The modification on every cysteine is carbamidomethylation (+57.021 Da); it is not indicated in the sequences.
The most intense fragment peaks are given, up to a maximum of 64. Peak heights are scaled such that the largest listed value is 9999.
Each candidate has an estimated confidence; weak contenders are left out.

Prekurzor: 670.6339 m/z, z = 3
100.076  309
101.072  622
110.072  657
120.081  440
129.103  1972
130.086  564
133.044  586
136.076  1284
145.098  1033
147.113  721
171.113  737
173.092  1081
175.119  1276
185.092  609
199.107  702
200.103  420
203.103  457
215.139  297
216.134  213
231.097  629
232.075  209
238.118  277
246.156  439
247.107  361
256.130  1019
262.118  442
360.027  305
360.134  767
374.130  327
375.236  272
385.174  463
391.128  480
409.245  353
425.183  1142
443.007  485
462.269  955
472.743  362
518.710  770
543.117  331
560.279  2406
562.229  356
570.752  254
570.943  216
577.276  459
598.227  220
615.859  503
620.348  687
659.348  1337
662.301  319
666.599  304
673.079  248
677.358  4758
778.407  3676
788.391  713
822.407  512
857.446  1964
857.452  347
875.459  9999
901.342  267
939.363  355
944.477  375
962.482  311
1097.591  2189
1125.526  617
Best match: ATTECAQGDNSPTGASSSLR
How sure: 0.90
PTMs: only the fixed ones
Precursor mass error: +2.1 ppm
Cleavages seen: 7 of 19
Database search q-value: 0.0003
Explained peaks: immonium Q 101.072 | immonium C(cam) 133.044 | a2 145.098 | internal-PT-CO 171.113 | b2 173.092 | y1 175.119 | internal-SP 185.092 | internal-PT 199.107 | internal-AQ 200.103 | internal-TT 203.103 | internal-TE 231.097 | internal-CA 232.075 | b3-H2O 256.130 | internal-CAQ 360.134 | internal-GDNS 374.130 | y3 375.236 | b4-H2O 385.174 | internal-TEC 391.128 | y4 462.269 | y10-H2O++ 472.743 | y7-H2O 659.348 | y7 677.358 | y8 778.407 | y9-H2O 857.446 | y9 875.459 | y10-H2O 944.477

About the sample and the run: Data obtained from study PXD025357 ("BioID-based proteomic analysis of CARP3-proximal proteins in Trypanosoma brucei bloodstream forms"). The sample was taken from Trypanosoma brucei. Experimental condition: material: cells; time: bloodstream form. Proteolysis: trypsin. Data acquired on Q Exactive. Fragment peaks have been charge-reduced to 1+ wherever their charge could be determined.